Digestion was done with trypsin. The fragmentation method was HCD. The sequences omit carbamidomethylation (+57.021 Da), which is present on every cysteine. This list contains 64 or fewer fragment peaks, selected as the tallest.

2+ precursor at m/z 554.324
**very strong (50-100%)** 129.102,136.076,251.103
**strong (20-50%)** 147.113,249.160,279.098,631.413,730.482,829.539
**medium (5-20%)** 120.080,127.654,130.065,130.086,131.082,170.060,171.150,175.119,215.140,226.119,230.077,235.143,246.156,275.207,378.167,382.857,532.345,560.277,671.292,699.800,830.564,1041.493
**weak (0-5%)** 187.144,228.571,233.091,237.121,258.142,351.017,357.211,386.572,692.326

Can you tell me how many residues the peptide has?
10 residues in total.

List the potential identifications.
DYVVVSGLKK
Certainty: very strong, 99%
Other candidates: none in contention

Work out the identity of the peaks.
y1-18 129.102 | y1-17 130.086 | Y immonium 136.076 | y1 147.113 | a2 251.103 | y2 275.207 | b2 279.098 | internal VSGL 357.211 | b3 378.167 | y5 532.345 | y6 631.413 | y7 730.482